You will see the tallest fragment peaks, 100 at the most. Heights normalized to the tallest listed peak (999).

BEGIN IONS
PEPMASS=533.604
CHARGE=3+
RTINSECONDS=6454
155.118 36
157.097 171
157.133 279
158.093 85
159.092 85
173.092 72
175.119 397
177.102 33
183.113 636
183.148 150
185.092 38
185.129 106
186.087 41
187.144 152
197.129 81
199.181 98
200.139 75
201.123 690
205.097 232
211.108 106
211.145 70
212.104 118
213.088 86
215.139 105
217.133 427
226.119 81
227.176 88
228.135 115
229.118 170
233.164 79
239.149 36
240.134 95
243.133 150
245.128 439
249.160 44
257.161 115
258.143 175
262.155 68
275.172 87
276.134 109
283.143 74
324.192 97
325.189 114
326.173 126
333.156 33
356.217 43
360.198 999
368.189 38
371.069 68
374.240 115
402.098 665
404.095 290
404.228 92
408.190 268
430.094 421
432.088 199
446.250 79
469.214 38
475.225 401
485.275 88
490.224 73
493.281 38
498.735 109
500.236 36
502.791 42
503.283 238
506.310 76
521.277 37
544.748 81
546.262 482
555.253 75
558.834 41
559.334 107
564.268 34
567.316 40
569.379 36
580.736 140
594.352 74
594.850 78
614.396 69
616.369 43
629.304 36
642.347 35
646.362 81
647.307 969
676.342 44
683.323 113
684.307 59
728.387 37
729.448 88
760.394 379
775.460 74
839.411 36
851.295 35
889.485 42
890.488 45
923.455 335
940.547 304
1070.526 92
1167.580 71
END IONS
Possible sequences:
1. GVFGAPFYITADGQR [secure]
Theoretical neutral mass: 1597.7889 Da
Intensity explained: 33%
Organism: Ruegeria pomeroyi
Neutral mass: 1597.790 Da
Residues whose order the peaks leave open: G1-V2, F3-A5, G13-Q14
Explained peaks:
y(1) 175.119
y(3) 360.198
y(4) 475.225
y(5) 546.262
y(6) 647.307
y(7) 760.394
y(8) 923.455
y(9) 1070.526
y(10) 1167.580
b(2) 157.097
b(7) 676.342
b(8) 839.411
y(1)-17 158.093
y(6)-18 629.304
internal GAP 226.119
internal FGA 276.134
internal PFY 408.190
internal PFYI 521.277

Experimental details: Organisms in this study: Alteromonas macleodii and Ruegeria pomeroyi DSS-3. Recorded for this sample: strain: DSS-3; material: cells; medium: acetate. Proteins were digested with trypsin. Instrument used: Orbitrap Fusion.